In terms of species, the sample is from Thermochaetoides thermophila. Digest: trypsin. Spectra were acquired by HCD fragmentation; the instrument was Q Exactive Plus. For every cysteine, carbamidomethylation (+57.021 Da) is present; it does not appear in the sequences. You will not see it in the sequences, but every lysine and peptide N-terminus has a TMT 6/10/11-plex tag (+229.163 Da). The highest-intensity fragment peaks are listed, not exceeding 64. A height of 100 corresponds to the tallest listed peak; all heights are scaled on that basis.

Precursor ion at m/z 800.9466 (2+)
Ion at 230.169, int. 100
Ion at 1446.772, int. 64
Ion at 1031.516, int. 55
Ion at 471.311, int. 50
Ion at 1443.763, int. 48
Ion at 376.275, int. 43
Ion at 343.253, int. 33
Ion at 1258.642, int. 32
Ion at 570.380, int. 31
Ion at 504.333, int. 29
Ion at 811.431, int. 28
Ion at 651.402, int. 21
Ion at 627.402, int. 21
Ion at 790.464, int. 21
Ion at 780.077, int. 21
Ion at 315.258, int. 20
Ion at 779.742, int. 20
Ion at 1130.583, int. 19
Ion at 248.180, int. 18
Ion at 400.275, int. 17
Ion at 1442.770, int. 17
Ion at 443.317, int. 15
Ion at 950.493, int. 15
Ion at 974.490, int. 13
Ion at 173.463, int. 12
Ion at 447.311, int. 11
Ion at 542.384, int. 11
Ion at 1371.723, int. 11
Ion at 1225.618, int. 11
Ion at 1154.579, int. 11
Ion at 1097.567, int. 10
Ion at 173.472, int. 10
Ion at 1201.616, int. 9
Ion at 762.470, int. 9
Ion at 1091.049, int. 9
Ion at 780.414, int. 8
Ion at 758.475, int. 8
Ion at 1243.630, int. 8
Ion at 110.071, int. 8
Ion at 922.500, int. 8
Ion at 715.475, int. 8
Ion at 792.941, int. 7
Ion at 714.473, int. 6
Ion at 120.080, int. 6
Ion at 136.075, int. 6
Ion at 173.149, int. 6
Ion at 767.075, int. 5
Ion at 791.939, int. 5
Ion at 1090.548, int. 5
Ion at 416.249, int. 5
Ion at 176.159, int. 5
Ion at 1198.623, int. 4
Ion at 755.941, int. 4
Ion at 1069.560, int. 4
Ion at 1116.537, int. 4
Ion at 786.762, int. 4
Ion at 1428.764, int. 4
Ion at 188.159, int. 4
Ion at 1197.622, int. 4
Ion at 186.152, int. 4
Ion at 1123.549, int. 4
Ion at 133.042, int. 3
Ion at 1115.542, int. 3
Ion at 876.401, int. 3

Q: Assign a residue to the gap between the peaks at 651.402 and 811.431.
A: The observed gap, 160.029, agrees with the residue mass of cysteine (C) with carbamidomethylation, 160.031.

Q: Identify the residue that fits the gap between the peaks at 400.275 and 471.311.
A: A gap of 71.036 fits alanine (A), residue mass 71.037.

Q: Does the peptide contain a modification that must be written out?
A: No, there is none to report.

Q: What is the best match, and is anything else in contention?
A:
1. LGAVGYCFGAK | 99%

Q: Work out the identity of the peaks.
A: immonium F (120.080), immonium C(cam) (133.042), immonium Y (136.075), intact tag (230.169), a1 (315.258), b1 (343.253), y1 (376.275), b2 (400.275), a3 (443.317), y2 (447.311), b3 (471.311), y3 (504.333), a4 (542.384), b4 (570.380), b5 (627.402), y4 (651.402), a6 (762.470), b6 (790.464), precursor-H2O++ (791.939), y5 (811.431), a7 (922.500), b7 (950.493), y6 (974.490), y7 (1031.516), a8 (1069.560), b8 (1097.567), y8 (1130.583), b9 (1154.579), a10 (1197.622), a10 iso1 (1198.623), y9 (1201.616), b10 (1225.618), y10 (1258.642)

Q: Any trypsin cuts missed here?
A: Missed sites: 0.

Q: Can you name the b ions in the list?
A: b1, b2, b3, b4, b5, b6, b7, b8, b9 and b10.

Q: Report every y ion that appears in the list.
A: y1, y2, y3, y4, y5, y6, y7, y8, y9 and y10.

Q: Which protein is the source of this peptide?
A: Putative cytoplasm protein (CTHT_0039900, G0S8P8, Chaetomium thermophilum), residues 136 to 146.